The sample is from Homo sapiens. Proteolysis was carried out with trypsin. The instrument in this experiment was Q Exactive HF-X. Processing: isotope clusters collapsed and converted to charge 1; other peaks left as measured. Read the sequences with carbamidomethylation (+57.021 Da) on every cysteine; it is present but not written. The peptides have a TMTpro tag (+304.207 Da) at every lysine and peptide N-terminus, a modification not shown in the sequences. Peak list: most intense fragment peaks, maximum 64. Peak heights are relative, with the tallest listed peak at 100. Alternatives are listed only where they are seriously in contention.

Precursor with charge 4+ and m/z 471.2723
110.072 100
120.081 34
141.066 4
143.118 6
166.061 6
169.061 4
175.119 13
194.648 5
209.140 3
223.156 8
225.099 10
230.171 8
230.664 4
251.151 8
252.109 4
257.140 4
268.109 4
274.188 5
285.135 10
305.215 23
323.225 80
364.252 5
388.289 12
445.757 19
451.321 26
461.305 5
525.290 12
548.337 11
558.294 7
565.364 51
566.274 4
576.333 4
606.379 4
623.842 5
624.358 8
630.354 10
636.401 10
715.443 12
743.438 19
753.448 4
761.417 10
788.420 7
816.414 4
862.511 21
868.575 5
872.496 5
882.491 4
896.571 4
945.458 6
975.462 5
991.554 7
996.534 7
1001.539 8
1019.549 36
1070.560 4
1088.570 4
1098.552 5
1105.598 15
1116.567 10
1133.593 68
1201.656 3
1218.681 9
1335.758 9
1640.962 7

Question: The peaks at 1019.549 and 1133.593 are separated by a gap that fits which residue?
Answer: Observed 114.044, residue mass 114.043, matched to asparagine (N).

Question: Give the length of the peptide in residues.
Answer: A total of 11 residues.

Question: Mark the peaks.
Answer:
mz,ion
110.072,imm. H
120.081,imm. F
305.215,whole tag
445.757,b(5)^2
451.321,y(1)
548.337,y(2)-NH3
558.294,b(7)-H2O^2
565.364,y(2)
623.842,b(8)^2
630.354,b(3)
636.401,y(3)
715.443,a(4)
743.438,b(4)
872.496,b(5)-H2O
991.554,a(6)
1001.539,b(6)-H2O
1019.549,b(6)
1105.598,a(7)
1116.567,b(7)-NH3
1133.593,b(7)
1335.758,y(9)-H2O

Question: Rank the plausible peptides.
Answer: HSTIFENLANK (prob. 99%)